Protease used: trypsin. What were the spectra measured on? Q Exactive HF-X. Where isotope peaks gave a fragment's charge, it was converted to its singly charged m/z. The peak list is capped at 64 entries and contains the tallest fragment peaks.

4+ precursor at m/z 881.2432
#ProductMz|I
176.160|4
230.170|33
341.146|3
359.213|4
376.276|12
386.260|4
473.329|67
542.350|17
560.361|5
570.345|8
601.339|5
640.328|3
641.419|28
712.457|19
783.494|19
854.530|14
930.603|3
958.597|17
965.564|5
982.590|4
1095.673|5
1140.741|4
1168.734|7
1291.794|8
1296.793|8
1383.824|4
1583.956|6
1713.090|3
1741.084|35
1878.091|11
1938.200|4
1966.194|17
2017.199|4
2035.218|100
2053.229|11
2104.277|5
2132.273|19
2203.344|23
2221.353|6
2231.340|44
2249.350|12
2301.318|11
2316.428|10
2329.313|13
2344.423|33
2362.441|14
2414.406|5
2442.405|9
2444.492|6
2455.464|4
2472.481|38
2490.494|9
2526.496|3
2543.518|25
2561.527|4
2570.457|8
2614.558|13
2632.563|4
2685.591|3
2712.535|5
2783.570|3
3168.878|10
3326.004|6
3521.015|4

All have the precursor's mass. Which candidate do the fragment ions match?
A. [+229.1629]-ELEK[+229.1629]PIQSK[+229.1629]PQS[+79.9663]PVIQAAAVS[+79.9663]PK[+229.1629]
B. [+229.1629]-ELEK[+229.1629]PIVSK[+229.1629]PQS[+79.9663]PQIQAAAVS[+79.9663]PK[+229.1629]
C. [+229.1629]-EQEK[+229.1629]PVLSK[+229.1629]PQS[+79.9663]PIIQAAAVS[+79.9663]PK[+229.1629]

[+229.1629]-ELEK[+229.1629]PIQSK[+229.1629]PQS[+79.9663]PVIQAAAVS[+79.9663]PK[+229.1629], choice A.

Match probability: 99%
Annotation:
m/z 2035.22: b(12)-H3PO4
m/z 473.33: y(2)
m/z 2231.34: b(14)-H3PO4
m/z 2472.48: b(16)-H3PO4
m/z 1741.08: b(9)
m/z 230.17: whole tag
m/z 2344.42: b(15)-H3PO4
m/z 641.42: y(4)-H3PO4
m/z 2543.52: b(17)-H3PO4
m/z 783.49: y(6)-H3PO4
m/z 712.46: y(5)-H3PO4
m/z 2132.27: b(13)-H3PO4
m/z 542.35: y(3)-H3PO4
m/z 958.60: b(4)
m/z 1966.19: b(11)
m/z 854.53: y(7)-H3PO4
m/z 2329.31: b(14)
m/z 2614.56: b(18)-H3PO4
m/z 376.28: y(1)
m/z 2301.32: a(14)
m/z 2442.41: b(15)
m/z 1296.79: b(7)
m/z 2570.46: b(16)
m/z 1291.79: y(11)-H3PO4
m/z 1168.73: b(6)
m/z 2414.41: a(15)
m/z 1095.67: y(9)-H3PO4
m/z 601.34: b(3)
m/z 2712.54: b(18)
m/z 359.21: b(1)
m/z 1140.74: a(6)
m/z 982.59: y(8)-H3PO4
m/z 1938.20: a(11)
m/z 1383.82: b(8)
m/z 2783.57: b(19)
m/z 1713.09: a(9)
m/z 930.60: a(4)
m/z 2685.59: b(19)-H3PO4
m/z 640.33: y(3)